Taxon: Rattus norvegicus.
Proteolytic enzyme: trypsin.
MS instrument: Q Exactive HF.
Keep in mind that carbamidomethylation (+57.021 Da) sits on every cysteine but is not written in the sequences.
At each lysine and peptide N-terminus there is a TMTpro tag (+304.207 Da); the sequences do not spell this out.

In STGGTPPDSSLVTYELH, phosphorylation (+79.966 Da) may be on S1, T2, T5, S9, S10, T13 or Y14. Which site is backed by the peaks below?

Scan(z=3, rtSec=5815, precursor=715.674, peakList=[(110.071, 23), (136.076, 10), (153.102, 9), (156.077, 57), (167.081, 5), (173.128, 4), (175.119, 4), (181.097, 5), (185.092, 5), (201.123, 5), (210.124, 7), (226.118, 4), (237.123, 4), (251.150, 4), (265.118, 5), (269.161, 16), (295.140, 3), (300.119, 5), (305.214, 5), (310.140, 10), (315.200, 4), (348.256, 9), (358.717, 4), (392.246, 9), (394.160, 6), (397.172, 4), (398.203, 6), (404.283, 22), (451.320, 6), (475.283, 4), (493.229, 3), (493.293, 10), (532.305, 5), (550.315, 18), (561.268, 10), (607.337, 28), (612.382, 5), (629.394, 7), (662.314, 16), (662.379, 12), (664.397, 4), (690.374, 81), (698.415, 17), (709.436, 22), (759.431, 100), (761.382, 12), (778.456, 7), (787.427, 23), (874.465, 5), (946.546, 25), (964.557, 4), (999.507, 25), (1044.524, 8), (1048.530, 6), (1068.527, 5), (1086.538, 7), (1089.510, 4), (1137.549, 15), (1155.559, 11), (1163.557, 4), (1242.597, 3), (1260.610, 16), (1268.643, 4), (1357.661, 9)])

ion(s): b2+ at 493.293, b3+ at 550.315 and b4+ at 607.337 | fits: T5 | does not fit: T2. Evidence: b2+ at 493.293, b3+ at 550.315 and b4+ at 607.337. Fits T5. Does not fit S1. The modification must be on T5, not on S9, to fit y9+ at 1048.530, y11+ at 1260.610 and y12+ at 1357.661. Site: T5. Peptide: STGGT[+79.9663]PPDSSLVTYELH.

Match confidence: almost certain
Ions assigned: b5-H3PO4+ at 690.374; y1+ at 156.077; b4+ at 607.337; b8-H3PO4+ at 999.507; b6-H3PO4+ at 787.427; Imm-H at 110.071; b3+ at 550.315; y5+ at 662.314; y2+ at 269.161; y11+ at 1260.610; y6+ at 761.382; y4+ at 561.268; b2+ at 493.293; Imm-Y at 136.076; int. PPD at 310.140; y12+ at 1357.661; b1+ at 392.246; b9-H3PO4+ at 1086.538; y3+ at 398.203; int. TYE at 394.160; y9+ at 1048.530; y7+ at 874.465; int. TY at 265.118; whole tag at 305.214; b3-H2O+ at 532.305; int. SL at 201.123; int. PDS at 300.119; int. SL-CO at 173.128; y10+ at 1163.557; int. TY-CO at 237.123; y2-H2O+ at 251.150; int. PPDS at 397.172; b2-H2O+ at 475.283; y11-H2O+ at 1242.597; int. VTYE at 493.229